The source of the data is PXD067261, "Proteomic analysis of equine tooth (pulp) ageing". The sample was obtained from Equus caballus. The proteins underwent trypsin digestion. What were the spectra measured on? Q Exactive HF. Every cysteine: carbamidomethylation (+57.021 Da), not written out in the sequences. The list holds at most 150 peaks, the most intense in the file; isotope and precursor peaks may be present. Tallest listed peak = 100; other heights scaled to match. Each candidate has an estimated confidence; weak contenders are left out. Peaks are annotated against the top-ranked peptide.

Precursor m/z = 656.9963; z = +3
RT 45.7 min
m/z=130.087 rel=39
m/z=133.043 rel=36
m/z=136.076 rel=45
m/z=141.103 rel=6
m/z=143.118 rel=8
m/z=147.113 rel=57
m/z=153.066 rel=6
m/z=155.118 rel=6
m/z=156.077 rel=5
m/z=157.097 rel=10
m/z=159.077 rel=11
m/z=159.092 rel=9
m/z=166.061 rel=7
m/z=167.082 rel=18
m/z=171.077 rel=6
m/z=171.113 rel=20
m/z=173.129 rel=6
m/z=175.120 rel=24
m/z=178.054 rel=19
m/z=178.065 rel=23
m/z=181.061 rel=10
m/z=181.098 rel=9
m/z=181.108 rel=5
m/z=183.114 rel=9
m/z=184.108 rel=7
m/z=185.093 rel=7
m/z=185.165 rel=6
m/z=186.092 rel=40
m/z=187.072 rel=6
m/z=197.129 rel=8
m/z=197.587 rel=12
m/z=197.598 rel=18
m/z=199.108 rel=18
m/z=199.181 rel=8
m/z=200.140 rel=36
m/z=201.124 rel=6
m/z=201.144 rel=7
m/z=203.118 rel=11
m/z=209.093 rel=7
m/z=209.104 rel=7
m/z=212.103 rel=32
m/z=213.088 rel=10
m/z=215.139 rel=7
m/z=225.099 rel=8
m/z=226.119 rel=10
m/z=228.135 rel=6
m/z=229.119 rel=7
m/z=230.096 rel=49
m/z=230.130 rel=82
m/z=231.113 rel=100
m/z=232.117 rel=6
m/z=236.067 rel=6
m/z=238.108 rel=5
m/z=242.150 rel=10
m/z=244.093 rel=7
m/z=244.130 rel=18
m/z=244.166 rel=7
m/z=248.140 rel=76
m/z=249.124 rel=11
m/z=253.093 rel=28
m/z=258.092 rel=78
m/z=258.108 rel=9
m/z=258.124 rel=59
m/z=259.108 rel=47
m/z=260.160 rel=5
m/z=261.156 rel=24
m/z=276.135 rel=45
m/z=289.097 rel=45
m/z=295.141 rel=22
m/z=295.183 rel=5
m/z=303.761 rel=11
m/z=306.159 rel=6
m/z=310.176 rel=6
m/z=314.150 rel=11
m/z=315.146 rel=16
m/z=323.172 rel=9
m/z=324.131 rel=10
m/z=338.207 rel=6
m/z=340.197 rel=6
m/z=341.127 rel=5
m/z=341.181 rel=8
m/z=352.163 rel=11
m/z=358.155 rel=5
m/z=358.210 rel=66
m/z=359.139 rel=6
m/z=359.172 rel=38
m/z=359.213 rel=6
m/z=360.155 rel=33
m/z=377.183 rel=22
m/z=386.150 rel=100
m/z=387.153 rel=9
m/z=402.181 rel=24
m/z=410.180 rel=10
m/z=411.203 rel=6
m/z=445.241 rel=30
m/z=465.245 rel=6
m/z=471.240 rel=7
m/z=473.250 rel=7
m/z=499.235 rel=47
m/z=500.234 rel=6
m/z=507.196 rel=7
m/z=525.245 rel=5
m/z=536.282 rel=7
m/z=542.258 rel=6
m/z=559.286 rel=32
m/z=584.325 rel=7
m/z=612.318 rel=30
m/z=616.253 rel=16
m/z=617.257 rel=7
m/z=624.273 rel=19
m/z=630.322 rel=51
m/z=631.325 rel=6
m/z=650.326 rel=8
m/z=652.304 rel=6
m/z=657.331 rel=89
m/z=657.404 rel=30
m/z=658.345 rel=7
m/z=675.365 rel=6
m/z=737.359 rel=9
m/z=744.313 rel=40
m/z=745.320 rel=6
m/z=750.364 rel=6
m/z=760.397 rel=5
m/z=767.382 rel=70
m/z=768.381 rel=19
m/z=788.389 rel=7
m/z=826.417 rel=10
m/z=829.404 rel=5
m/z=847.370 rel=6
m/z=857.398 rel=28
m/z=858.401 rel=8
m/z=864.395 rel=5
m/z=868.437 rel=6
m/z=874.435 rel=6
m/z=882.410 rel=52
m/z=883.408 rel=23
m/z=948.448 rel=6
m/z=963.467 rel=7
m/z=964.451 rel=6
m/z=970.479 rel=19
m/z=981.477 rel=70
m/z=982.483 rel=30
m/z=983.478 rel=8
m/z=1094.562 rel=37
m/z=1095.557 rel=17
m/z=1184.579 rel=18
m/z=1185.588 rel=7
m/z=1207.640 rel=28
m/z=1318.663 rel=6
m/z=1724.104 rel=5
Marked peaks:
y1: 147.113
y2: 261.156
y3: 358.210
y4: 445.241
y5: 559.286
y6: 630.322
y7: 767.382
y8: 882.410
y9: 981.477
y10: 1094.562
y11: 1207.640
b2: 276.135
b3: 377.183
y1-NH3: 130.087
y2-NH3: 244.130
y3-H2O: 340.197
y3-NH3: 341.181
y5-NH3: 542.258
y6-H2O: 612.318
y8-H2O: 864.395
y9-H2O: 963.467
y9-NH3: 964.451
y14-NH3 2+: 788.389
b2-H2O: 258.124
b2-NH3: 259.108
b3-H2O: 359.172
b3-NH3: 360.155
b5-H2O: 616.253
b6-H2O: 744.313
b7-H2O: 857.398
b8-H2O: 970.479
b10-H2O: 1184.579
a2: 248.140
int SP-CO: 157.097
int SP-H2O: 167.082
int TP-CO: 171.113
int TP-H2O: 181.098
int HA-CO: 181.108
int PN-CO: 184.108
int SP: 185.093
int TP: 199.108
int HA: 209.104
int PN: 212.103
int DH-CO: 225.099
int PC-CO: 230.096
int FT-H2O: 231.113
int QL: 242.150
int FT: 249.124
int DH: 253.093
int PC: 258.092
int CQ: 289.097
int DHA: 324.131
int TPC-H2O: 341.127
int VDH: 352.163
int TPC: 359.139
int PCQ: 386.150
int CQL: 402.181
int HANS: 410.180
int LVDH: 465.245
int PCQL: 499.235
imm. C(cam): 133.043
int FT-H2O M+1: 232.117
y3 M+1: 359.213
int PCQ M+1: 387.153
int PCQL M+1: 500.234
b5-H2O M+1: 617.257
y6 M+1: 631.325
b6-H2O M+1: 745.320
y7 M+1: 768.381
b7-H2O M+1: 858.401
y8 M+1: 883.408
y9 M+1: 982.483
y9 M+2: 983.478
y10 M+1: 1095.557
b10-H2O M+1: 1185.588
Best candidate: QFTPCQLLVDHANSPNK
Certainty: 99%
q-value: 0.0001; Residues whose order the peaks leave open: Q1-F2, P4-Q6